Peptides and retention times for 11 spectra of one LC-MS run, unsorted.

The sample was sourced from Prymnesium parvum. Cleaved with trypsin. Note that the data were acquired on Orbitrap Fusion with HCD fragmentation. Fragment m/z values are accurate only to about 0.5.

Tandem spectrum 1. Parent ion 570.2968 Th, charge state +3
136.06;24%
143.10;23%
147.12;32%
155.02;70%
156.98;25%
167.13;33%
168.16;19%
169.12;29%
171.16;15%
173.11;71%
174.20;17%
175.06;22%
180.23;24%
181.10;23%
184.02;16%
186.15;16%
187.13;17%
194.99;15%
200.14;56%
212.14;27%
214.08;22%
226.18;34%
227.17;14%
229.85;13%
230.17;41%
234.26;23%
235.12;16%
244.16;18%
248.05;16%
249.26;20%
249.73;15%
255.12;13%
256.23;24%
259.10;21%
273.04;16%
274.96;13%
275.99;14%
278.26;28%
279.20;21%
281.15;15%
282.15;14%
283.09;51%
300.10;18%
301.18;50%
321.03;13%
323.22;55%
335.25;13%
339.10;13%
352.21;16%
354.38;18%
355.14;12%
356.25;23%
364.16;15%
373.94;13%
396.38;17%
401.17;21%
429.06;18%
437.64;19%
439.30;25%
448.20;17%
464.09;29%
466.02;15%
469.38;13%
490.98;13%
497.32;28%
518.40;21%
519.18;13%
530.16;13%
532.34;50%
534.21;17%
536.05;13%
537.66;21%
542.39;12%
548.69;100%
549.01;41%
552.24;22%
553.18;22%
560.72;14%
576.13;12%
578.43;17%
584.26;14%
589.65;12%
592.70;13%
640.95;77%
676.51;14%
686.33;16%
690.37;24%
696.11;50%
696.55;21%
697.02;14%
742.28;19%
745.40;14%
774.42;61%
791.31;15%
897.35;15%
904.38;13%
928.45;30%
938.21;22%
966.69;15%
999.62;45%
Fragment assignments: y1 +K at 147.12 | y3 +ST at 335.25 | y6 +GGE at 578.43 | y8 +PV at 774.42 | y10 +PK at 999.62 | y11++ +P at 548.69 | y13++ +PS at 640.95 | b3 +GAA at 200.14 | b4 +T at 301.18
Leading candidate: GAATQPSPPKPVGGESTK
Match confidence: confident, 99%
Retention time: 27.2 min

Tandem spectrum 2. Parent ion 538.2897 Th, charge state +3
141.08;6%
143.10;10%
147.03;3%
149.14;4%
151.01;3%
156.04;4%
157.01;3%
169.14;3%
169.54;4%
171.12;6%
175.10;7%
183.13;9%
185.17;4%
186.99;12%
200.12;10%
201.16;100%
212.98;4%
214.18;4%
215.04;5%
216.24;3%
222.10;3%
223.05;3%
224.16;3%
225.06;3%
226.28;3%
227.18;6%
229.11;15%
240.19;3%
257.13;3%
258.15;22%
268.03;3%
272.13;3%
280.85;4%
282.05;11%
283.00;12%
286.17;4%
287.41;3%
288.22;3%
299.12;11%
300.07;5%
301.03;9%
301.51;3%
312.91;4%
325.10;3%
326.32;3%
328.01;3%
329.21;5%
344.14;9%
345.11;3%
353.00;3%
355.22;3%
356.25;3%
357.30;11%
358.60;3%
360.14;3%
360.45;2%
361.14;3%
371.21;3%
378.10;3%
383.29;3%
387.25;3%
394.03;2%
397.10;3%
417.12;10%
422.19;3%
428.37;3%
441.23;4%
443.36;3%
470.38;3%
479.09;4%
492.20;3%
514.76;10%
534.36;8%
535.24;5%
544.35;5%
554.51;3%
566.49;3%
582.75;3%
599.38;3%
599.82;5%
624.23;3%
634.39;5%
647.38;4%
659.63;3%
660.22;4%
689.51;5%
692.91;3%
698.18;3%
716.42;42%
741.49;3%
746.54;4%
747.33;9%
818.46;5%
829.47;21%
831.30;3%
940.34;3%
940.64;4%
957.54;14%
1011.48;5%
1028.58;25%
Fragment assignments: y1 +R at 175.10 | y3 +GK at 360.14 | y5 +AL at 544.35 | y7 +GD at 716.42 | y8 +L at 829.47 | y9 +Q at 957.54 | y10 +A at 1028.58 | y10++ at 514.76 | y12++ +AV at 599.82 | y14++ +DA at 692.91 | b2 +DL at 229.11 | b3 +D at 344.14 | a2 at 201.16
Leading candidate: DLDAAVAQLGDALGKR
Match confidence: confident, 99%
Retention time: 104.3 min

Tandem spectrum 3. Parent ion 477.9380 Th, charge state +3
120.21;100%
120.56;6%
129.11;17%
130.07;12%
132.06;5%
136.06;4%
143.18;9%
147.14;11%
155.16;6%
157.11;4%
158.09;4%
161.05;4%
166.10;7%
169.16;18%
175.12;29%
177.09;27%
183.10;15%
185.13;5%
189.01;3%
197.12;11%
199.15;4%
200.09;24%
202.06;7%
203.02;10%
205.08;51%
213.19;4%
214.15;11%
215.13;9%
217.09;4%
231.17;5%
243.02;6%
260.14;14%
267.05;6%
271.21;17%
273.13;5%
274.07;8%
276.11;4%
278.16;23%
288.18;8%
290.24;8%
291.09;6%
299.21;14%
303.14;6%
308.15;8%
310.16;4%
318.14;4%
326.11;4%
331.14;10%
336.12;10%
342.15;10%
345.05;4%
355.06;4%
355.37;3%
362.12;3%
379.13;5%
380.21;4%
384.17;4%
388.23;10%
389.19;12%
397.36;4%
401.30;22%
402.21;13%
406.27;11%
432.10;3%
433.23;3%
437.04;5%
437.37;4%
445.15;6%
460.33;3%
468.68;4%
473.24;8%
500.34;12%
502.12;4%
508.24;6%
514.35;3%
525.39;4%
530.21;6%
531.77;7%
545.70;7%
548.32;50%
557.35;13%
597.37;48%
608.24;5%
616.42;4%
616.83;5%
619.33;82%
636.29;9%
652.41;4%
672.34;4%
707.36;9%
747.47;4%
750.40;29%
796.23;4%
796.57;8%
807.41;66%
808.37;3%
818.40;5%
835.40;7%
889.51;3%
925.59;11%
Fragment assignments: y1 +R at 175.12 | y2 +I at 288.18 | y3 +L at 401.30 | y4 +V at 500.34 | y5 +P at 597.37 | y5++ at 299.21 | y7 +AQ at 796.57 | y8 +E at 925.59 | y9++ +H at 531.77 | y11++ +GL at 616.83 | b2 +AQ at 200.09 | b6 at 636.29 | b7 +A at 707.36 | b8 +Q at 835.40 | y1-H2O at 157.11 | y1-NH3 at 158.09 | y2-NH3 at 271.21 | b2-NH3 at 183.10
Leading candidate: AQGLHEAQPVLIR
Match confidence: confident, 99%
Retention time: 51.1 min

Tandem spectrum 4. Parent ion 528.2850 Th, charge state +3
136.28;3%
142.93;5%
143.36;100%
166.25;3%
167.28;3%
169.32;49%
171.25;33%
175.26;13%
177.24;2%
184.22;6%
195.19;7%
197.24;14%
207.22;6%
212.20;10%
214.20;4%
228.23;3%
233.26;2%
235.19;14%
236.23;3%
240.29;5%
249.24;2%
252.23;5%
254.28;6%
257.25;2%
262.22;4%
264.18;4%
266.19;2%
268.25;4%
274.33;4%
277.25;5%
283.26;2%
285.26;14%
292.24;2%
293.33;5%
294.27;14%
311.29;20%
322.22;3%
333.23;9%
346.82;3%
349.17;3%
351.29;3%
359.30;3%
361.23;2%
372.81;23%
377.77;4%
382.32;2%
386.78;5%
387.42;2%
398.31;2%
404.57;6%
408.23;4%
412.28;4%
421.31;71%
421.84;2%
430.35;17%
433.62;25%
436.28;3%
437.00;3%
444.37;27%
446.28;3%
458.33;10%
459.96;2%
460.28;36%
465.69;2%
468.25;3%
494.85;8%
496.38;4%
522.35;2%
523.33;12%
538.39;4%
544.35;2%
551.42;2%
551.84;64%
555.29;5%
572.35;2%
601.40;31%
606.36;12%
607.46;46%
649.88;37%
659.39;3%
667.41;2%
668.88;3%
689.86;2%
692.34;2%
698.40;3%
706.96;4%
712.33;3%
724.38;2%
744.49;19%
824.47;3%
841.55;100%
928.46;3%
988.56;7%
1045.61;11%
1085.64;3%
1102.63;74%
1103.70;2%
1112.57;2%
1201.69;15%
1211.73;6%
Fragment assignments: y1 +R at 175.26 | y2 +V at 274.33 | y3 +L at 387.42 | y4 +G at 444.37 | y5 +Y at 607.46 | y6 +H at 744.49 | y6++ at 372.81 | y7 +P at 841.55 | y7++ at 421.31 | y8 +F at 988.56 | y8++ at 494.85 | y9 +G at 1045.61 | y9++ at 523.33 | y10 +G at 1102.63 | y10++ at 551.84 | y11 +V at 1201.69 | y11++ at 601.40 | y12++ +P at 649.88 | y12+++ at 433.62 | y13++ +N at 706.96 | b2 +GI at 171.25 | b3 +N at 285.26 | b4 +P at 382.32 | b6 +VG at 538.39 | y10-NH3 at 1085.64 | b3-NH3 at 268.25 | b3++ or a2 at 143.36 | imm(Y) at 136.28 | y10 isotope at 1103.70
Leading candidate: GINPVGGFPHYGLVR
Match confidence: confident, 99%
Retention time: 83.7 min

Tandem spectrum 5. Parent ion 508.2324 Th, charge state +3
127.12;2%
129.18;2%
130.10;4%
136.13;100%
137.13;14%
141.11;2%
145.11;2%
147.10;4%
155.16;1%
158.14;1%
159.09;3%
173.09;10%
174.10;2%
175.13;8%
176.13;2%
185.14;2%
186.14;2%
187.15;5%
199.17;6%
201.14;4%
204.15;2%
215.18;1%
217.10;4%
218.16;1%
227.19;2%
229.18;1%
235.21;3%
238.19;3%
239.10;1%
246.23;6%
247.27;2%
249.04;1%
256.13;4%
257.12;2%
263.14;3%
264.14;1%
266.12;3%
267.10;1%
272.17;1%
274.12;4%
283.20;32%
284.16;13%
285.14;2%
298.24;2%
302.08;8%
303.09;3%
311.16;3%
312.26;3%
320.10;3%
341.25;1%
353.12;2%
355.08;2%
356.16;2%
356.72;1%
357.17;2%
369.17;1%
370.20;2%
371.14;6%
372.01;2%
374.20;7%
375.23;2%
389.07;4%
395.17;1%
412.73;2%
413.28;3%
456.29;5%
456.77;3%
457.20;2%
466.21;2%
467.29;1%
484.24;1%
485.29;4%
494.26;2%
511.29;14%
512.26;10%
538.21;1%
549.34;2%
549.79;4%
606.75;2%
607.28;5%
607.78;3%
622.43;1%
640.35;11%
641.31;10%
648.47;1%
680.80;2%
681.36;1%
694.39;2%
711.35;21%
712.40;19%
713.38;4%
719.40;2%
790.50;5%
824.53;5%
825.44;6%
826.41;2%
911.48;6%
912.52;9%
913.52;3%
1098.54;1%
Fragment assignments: y1 +R at 175.13 | y2 +A at 246.23 | y3 +Q at 374.20 | y4 +H at 511.29 | y4++ at 256.13 | y5 +E at 640.35 | y6 +A at 711.35 | y7 +L at 824.53 | y8 +S at 911.48 | y8++ at 456.29 | y10++ +GE at 549.34 | b2 +YF at 311.16 | a2 at 283.20 | imm(Y) at 136.13 | y3 isotope at 375.23
Leading candidate: YFDGESLAEHQAR
Match confidence: confident, 99%
Retention time: 53.9 min

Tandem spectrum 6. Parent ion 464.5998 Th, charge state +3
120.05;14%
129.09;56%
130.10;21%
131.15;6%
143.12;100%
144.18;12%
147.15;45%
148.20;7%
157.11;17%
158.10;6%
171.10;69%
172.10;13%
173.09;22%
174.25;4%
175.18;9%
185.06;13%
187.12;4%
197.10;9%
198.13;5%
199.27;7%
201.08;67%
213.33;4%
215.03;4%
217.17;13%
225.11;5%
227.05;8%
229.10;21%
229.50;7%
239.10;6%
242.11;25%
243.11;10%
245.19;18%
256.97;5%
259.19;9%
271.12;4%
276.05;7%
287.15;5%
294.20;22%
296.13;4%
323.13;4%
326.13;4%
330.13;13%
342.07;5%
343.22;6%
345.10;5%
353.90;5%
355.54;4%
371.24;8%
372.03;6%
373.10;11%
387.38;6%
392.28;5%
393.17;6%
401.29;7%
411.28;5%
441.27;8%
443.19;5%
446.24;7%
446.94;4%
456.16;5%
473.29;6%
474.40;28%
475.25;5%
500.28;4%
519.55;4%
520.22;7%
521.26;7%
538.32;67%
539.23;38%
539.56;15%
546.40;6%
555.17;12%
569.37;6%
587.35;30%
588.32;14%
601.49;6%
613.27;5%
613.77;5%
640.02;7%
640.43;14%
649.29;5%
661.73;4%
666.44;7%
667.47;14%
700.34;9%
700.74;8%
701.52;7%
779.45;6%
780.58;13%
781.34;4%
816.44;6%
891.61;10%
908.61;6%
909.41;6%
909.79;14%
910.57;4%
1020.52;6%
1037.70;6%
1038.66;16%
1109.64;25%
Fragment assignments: y1 +K at 147.15 | y2 +F at 294.20 | y3 +F at 441.27 | y4 +P at 538.32 | y5 +K at 666.44 | y6 +L at 779.45 | y7 +E at 908.61 | y8 +E at 1037.70 | y9++ +A at 555.17 | y11++ +GL at 640.02 | b2 +IG at 171.10 | b6 at 613.27 | y1-H2O at 129.09 | a2 at 143.12 | imm(F) at 120.05
Leading candidate: IGLAEELKPFFK
Match confidence: confident, 99%
Retention time: 101.3 min

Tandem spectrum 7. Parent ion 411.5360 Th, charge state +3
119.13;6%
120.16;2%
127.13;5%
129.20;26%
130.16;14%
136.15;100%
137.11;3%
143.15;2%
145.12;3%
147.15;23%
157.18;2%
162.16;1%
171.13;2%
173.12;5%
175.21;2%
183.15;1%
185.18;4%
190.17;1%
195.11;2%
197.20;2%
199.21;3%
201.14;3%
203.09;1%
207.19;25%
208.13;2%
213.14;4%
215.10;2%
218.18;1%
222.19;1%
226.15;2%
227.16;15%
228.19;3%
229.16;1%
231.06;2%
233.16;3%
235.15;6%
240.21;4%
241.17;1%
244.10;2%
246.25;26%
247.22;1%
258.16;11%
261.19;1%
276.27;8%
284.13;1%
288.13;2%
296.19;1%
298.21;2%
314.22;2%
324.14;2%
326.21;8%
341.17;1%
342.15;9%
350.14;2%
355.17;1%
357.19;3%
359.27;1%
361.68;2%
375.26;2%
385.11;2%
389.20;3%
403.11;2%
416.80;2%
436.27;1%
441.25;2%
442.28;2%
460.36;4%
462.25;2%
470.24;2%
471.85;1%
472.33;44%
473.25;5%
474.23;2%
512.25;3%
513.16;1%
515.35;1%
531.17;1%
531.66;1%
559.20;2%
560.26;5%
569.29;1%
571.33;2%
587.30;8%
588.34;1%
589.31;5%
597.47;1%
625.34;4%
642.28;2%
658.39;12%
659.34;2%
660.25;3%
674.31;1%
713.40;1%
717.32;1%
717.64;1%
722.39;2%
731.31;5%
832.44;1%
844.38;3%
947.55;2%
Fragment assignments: y1 +K at 147.15 | y2 +E at 276.27 | y3 +I at 389.20 | y4 +A at 460.36 | y5 +E at 589.31 | y10++ at 560.26 | b8 at 844.38 | y1-H2O at 129.20 | a3 or y2-H2O at 258.16
Leading candidate: IGDDDKEAIEK
Match confidence: confident, 99%
Retention time: 23.4 min

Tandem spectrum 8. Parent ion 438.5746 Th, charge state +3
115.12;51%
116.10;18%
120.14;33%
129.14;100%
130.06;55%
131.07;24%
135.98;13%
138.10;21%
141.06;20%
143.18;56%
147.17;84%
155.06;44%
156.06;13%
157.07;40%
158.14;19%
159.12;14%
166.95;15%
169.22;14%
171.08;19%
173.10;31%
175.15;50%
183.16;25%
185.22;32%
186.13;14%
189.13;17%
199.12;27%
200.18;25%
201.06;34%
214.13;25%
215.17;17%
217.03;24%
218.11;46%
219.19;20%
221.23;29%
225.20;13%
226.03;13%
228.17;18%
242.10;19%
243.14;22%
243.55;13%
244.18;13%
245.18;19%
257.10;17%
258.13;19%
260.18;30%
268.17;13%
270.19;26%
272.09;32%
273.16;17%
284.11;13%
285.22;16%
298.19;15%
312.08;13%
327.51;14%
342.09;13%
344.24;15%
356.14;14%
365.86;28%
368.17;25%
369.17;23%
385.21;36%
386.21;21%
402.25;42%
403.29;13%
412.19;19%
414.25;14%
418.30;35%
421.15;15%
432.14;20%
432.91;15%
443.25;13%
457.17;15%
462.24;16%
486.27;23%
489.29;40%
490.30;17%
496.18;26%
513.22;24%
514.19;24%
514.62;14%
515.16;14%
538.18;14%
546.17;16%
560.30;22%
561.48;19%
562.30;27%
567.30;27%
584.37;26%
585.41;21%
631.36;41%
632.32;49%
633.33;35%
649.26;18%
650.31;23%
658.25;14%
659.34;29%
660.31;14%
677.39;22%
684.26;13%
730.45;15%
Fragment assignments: y1 +K at 147.17 | y2 +A at 218.11 | y4 +AE at 418.30 | y5 +A at 489.29 | y6 +A at 560.30 | y7 +A at 631.36 | y8 +V at 730.45 | y8++ at 365.86 | b4 at 385.21 | y1-H2O at 129.14 | b2-NH3 at 183.16 | b4-NH3 at 368.17 | b6-NH3 at 567.30 | b6 or b13++ at 584.37 | y5 isotope at 490.30
Leading candidate: KAANQAVAAAAEAK
Match confidence: confident, 99%
Retention time: 22.7 min

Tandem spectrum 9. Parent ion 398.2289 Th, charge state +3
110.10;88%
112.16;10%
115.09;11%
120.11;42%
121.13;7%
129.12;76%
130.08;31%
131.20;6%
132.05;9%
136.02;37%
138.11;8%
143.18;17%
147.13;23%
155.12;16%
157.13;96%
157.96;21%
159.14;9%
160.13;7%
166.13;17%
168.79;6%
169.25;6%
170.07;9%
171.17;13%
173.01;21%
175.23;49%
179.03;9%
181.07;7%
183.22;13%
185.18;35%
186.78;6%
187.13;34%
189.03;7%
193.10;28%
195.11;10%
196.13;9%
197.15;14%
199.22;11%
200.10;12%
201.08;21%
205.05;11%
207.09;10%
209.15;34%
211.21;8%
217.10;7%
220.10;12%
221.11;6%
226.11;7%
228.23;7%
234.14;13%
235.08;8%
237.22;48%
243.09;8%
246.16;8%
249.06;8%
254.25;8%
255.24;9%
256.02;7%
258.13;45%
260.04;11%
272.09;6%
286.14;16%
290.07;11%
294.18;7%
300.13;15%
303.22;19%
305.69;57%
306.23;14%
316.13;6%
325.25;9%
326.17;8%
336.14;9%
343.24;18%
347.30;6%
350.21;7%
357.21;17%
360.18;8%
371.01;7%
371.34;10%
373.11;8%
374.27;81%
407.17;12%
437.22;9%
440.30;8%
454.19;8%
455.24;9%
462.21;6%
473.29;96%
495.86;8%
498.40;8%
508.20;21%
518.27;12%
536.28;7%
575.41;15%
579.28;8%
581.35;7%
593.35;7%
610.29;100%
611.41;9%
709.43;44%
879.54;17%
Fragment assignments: y1 +R at 175.23 | y2 +A at 246.16 | y3 +G at 303.22 | y4 +A at 374.27 | y5 +V at 473.29 | y6 +H at 610.29 | y6++ at 305.69 | y7 +V at 709.43 | y9 +GL at 879.54 | y9++ at 440.30 | b2 +LA at 185.18 | y2-H2O at 228.23 | y4-NH3 at 357.21 | y6-NH3 at 593.35 | a4 at 343.24 | a2 or y1-H2O at 157.13 | y7+++ or y5++ at 237.22 | y3-NH3 or a3 at 286.14 | imm(H) at 110.10 | y6 isotope at 611.41
Leading candidate: LAEGLVHVAGAR
Match confidence: confident, 99%
Retention time: 51.2 min

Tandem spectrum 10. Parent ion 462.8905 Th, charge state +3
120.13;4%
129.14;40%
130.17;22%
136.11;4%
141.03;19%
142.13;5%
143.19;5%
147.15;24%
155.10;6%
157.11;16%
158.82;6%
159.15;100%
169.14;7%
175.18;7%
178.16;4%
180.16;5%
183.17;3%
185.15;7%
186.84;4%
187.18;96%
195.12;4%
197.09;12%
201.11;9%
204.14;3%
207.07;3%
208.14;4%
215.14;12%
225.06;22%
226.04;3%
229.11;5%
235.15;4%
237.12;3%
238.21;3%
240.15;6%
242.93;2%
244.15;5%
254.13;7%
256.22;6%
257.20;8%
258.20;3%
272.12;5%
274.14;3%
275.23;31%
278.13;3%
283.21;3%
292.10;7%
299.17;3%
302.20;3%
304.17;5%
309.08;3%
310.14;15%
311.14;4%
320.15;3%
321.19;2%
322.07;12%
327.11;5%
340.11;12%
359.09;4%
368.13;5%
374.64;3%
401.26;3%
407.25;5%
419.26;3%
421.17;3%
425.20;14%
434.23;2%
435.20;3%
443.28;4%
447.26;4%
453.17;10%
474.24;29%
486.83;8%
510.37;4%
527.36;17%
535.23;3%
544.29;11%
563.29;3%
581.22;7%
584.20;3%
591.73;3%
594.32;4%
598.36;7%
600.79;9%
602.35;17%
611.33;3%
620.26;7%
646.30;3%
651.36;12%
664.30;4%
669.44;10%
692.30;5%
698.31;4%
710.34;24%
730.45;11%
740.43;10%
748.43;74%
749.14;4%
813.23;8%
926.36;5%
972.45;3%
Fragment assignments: y1 +K at 147.15 | y2 +K at 275.23 | y4 +GD at 447.26 | y5 +F at 594.32 | y6 +G at 651.36 | y7 +P at 748.43 | y8++ +H at 443.28 | y9 +S at 972.45 | y10++ +D at 544.29 | y11++ +L at 600.79 | b2 +DA at 187.18 | b6++ at 320.15 | y1-H2O at 129.14 | y2-H2O at 257.20 | y7-H2O at 730.45 | a2 at 159.15 | a5 at 474.24 | imm(F) at 120.13
Leading candidate: DALDSHPGFGDKK
Match confidence: confident, 99%
Retention time: 31.9 min

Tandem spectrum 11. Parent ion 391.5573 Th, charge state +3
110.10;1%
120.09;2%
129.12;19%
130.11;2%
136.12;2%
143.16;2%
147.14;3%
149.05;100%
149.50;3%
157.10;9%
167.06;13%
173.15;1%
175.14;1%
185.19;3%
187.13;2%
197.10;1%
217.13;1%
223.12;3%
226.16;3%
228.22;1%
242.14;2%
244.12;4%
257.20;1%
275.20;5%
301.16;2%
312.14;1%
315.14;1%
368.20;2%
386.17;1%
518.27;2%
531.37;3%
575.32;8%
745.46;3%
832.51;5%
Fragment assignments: y1 +K at 147.14 | y2 +K at 275.20 | y5 +GAD at 518.27 | y6 +G at 575.32 | y8 +GL at 745.46 | y9 +S at 832.51 | b2 +LA at 185.19 | y1-H2O at 129.12 | b2-H2O at 167.06 | a2 at 157.10
Leading candidate: LAGVSGLGGADKK
Match confidence: confident, 99%
Retention time: 34.4 min